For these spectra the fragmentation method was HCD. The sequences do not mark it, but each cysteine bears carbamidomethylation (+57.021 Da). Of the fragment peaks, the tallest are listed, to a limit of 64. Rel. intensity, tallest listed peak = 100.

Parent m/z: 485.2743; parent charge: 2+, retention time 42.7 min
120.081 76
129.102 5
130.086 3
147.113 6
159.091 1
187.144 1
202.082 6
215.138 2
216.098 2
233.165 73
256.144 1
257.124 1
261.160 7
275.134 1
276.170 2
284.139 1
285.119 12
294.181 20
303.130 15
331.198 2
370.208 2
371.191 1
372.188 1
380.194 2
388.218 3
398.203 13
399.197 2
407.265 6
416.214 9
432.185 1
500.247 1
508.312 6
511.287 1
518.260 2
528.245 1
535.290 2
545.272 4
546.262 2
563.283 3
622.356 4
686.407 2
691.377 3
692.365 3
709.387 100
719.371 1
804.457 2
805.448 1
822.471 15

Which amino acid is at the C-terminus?
K, that is, lysine.

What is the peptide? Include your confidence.
FISNTLFK
How sure: high
Next best: none in contention

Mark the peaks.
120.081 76 imm F
129.102 5 y(1)-H2O
130.086 3 y(1)-NH3
147.113 6 y(1)
159.091 1 unknown
187.144 1 int. TL-CO
202.082 6 int. SN
215.138 2 int. TL
216.098 2 int. NT
233.165 73 a(2)
256.144 1 unknown
257.124 1 unknown
261.160 7 b(2)
275.134 1 unknown
276.170 2 y(2)-H2O
284.139 1 unknown
285.119 12 int. SNT-H2O
294.181 20 y(2)
303.130 15 int. SNT
331.198 2 unknown
370.208 2 unknown
371.191 1 unknown
372.188 1 unknown
380.194 2 unknown
388.218 3 unknown
398.203 13 unknown
399.197 2 unknown
407.265 6 y(3)
416.214 9 int. ISNT
432.185 1 unknown
500.247 1 unknown
508.312 6 y(4)
511.287 1 unknown
518.260 2 unknown
528.245 1 unknown
535.290 2 a(5)
545.272 4 b(5)-H2O
546.262 2 unknown
563.283 3 b(5)
622.356 4 y(5)
686.407 2 unknown
691.377 3 y(6)-H2O
692.365 3 y(6)-NH3
709.387 100 y(6)
719.371 1 unknown
804.457 2 y(7)-H2O
805.448 1 y(7)-NH3
822.471 15 y(7)

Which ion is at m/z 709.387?
Peak at m/z 709.387, assigned y(6): the last 6 residues (SNTLFK), charge 1+.

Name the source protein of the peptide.
Coiled-coil domain-containing protein 6 (CCDC6, Q16204), residues 111 to 118.

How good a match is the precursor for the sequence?
Theory gives m/z 485.2738; the error is then +1.0 ppm.

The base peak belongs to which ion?
The peak at m/z 709.387 is the ion y(6), which here means the last 6 residues (SNTLFK), charge 1+.